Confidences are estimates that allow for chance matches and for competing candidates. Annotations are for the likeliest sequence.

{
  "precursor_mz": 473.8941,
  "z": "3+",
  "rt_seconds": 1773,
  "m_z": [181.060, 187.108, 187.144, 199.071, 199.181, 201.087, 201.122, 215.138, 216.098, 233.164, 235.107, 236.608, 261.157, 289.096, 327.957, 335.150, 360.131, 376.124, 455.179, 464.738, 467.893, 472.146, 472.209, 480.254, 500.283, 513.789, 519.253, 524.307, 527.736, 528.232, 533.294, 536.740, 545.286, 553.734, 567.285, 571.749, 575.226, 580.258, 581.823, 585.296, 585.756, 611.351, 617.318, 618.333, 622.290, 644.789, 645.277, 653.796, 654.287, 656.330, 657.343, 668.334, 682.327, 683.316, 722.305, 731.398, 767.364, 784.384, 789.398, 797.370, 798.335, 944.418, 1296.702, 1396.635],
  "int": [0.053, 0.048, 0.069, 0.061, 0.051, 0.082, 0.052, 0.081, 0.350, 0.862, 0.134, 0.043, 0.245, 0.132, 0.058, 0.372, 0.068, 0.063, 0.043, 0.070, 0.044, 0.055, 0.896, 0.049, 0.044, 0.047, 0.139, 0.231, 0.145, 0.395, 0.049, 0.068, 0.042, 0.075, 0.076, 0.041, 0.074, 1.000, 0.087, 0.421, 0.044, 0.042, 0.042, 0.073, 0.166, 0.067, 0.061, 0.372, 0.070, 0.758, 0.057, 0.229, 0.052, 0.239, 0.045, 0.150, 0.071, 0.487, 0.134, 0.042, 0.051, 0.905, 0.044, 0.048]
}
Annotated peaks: internal-SQ = 216.098; a2 = 233.164; internal-FS = 235.107; y3²⁺ = 236.608; b2 = 261.157; internal-QC[Carbamidomethyl] = 289.096; y2 = 335.150; internal-C[Carbamidomethyl]QA = 360.131; y3-NH3 = 455.179; prec-H2O³⁺ = 467.893; y3 = 472.209; y8-NH3²⁺ = 528.232; y8²⁺ = 536.740; y4-H2O = 567.285; y9-NH3²⁺ = 571.749; y9²⁺ = 580.258; y4 = 585.296; y10-H2O²⁺ = 644.789; y10-NH3²⁺ = 645.277; y10²⁺ = 653.796; y5 = 656.330; y6-NH3 = 767.364; y6 = 784.384; y7 = 944.418
Peptide matches:
1) LFSQC[Carbamidomethyl]QAIHC[Carbamidomethyl]R (almost certain)
Modifications: carbamidomethylation on C5 and carbamidomethylation on C10 | Monoisotopic mass: 1418.6547 Da | Precursor mass error: +4.0 ppm | Share of listed intensity explained: 71% | Cleavages seen: 9 of 10 | Protein: Leukotriene A-4 hydrolase (LTA4H, P09960) | Residues: 132-142 | Taxon: Homo sapiens | Order not fixed by the main ion series: C10-R11

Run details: The sample material stems from Homo sapiens. Experimental condition: material: cell lysate tryptic digest; method: 1D RP UHPLC-MS/MS, 60 min gradient. Fragmentation = HCD.